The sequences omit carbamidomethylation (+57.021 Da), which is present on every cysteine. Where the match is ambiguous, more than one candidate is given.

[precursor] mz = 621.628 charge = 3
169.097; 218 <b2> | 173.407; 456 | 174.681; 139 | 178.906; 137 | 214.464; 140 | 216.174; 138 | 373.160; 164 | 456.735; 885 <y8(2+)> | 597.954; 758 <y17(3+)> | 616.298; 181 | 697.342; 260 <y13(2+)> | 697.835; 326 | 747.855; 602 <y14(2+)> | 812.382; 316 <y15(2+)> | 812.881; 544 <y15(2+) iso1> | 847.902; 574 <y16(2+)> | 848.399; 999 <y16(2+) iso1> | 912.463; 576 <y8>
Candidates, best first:
1. APAQ[Deamidated]TGQ[Deamidated]ASHPPMTPVDR (90%)
PTMs: deamidation on Q4 and deamidation on Q7
Formula: C78H123N23O28S
Intensity explained: 77%
Bond coverage: 6 of 17
Source protein: Succinate-acetate/proton symporter SatP (satP, A0A0D8FSR3)
Species: Ferrimicrobium acidiphilum

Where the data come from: The material is from Ferrimicrobium acidiphilum DSM 19497. Experimental condition: strain: DSM 19497; material: cells. Peptides were generated by digestion with trypsin. MS2 spectra: HCD, acquired on Orbitrap Fusion.